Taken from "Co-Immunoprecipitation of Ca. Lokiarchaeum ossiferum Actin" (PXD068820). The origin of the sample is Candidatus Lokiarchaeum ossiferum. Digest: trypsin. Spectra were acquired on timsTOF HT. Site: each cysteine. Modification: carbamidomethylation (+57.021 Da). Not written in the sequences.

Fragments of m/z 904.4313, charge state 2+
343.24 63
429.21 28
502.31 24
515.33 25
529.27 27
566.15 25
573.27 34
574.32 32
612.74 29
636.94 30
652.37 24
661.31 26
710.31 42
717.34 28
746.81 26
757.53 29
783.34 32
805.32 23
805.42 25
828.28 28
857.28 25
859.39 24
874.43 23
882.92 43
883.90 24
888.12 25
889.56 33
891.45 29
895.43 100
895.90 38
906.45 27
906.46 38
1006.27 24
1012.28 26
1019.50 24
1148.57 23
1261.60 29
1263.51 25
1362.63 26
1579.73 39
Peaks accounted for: y3 (343.24), b5-H2O (529.27), b6 (661.31), precursor-H2O++ (895.43), y9 (1019.50), y11 (1261.60), y12 (1362.63)
Top hit: TKTDTNQESTEETPVK - fairly confident, 90%
Modifications: none; Formula: C73H122N20O33; Theoretical neutral mass: 1806.8483 Da; Share of listed intensity explained: 24%; Backbone bonds with an ion: 5 of 15; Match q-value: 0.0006; Source protein: Gelsolin-like domain-containing protein (NEF87_000666, A0ABY6HLJ2); Organism: Candidatus Lokiarchaeum